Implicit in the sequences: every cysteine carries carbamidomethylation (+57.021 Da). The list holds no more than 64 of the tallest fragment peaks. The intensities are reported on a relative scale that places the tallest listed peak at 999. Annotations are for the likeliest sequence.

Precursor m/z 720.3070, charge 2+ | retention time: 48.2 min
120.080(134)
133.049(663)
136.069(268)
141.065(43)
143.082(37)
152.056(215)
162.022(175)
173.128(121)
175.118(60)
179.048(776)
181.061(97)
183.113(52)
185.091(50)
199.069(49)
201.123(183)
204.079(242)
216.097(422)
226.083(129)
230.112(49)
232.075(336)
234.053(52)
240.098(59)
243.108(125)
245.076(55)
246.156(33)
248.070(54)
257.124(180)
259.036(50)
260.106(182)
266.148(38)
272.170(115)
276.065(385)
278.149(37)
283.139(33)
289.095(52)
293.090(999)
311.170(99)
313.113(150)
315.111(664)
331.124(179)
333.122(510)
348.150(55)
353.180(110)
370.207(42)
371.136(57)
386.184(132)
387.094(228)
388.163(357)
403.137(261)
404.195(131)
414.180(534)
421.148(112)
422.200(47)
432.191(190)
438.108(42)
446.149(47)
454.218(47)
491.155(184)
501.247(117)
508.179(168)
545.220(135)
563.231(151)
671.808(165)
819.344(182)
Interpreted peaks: 179.048 y1, 293.090 y2, 421.148 y3, 508.179 y4, 232.075 b2, 333.122 b3, 432.191 b4, 563.231 b5, 819.344 b7, 276.065 y2-17, 403.137 y3-18, 491.155 y4-17, 315.111 b3-18, 414.180 b4-18, 545.220 b5-18, 204.079 a2, 404.195 a4, 173.128 int(TV-28), 183.113 int(TV-18), 201.123 int(TV), 216.097 int(SQ), 243.108 int(QN), 257.124 int(QQ), 260.106 int(MQ), 370.207 int(QQL), 388.163 int(MQQ), 501.247 int(MQQL)
Peptide call: CATVMQQLSQNC
Confidence: high
Competing matches: none
Modified residues: only the fixed ones
Molecular formula: C55H94N18O21S3
Theoretical neutral mass: 1438.6003 Da
Explained intensity: 66%
Cleavages seen: 9 of 11
Protein match: Replication factor C subunit 4 (RFC4, P35249)
Protein's organism: Homo sapiens
Measured neutral mass: 1438.599 Da
Peptide ends: one end was not made by the enzyme
Order taken from the database: C1-A2

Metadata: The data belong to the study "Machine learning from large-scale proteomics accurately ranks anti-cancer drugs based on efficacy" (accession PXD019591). This one is from Homo sapiens. The sample: material: cancer cell line. For digestion, trypsin was used. Measured on Q Exactive Plus.